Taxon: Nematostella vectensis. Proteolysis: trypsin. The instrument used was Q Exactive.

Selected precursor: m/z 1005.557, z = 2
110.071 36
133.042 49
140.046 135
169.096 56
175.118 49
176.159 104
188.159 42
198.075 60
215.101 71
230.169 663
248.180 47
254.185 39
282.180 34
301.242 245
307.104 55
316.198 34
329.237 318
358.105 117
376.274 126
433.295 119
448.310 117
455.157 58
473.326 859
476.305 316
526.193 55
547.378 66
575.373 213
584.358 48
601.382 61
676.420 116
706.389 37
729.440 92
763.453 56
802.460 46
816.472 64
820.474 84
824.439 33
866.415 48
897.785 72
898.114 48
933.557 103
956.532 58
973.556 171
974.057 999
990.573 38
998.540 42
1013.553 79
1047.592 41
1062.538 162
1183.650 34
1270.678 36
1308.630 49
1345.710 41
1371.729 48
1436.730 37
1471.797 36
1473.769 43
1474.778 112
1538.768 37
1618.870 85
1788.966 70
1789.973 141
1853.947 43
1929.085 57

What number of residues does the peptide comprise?
The peptide has 16 residues.

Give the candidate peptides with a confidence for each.
[TMT6plex]-VFVTSGLGGM[Oxidation]SGAQPK[TMT6plex]
P(correct): 99%

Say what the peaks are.
y1 = 376.274 | y2 = 473.326 | y3 = 601.382 | y5 = 729.440 | y6 = 816.472 | b1 = 329.237 | b2 = 476.305 | b3 = 575.373 | b4 = 676.420 | b5 = 763.453 | b6 = 820.474 | b7 = 933.557 | b8 = 990.573 | b9 = 1047.592 | y3-NH3 = 584.358 | y8-CH4SO = 956.532 | y9-CH4SO = 1013.553 | y11-CH4SO = 1183.650 | y13-CH4SO = 1371.729 | b6-H2O = 802.460 | a1 = 301.242 | a2 = 448.310 | a3 = 547.378 | precursor-CH4SO++ = 973.556 | cleaved tag = 230.169

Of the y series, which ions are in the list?
y1, y2, y3, y5 and y6.

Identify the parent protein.
Urocanate hydratase (NEMVEDRAFT_v1g239590, A7RNH9), residues 243 to 258.

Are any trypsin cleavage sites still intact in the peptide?
None present.

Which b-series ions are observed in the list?
b1, b2, b3, b4, b5, b6, b7, b8 and b9.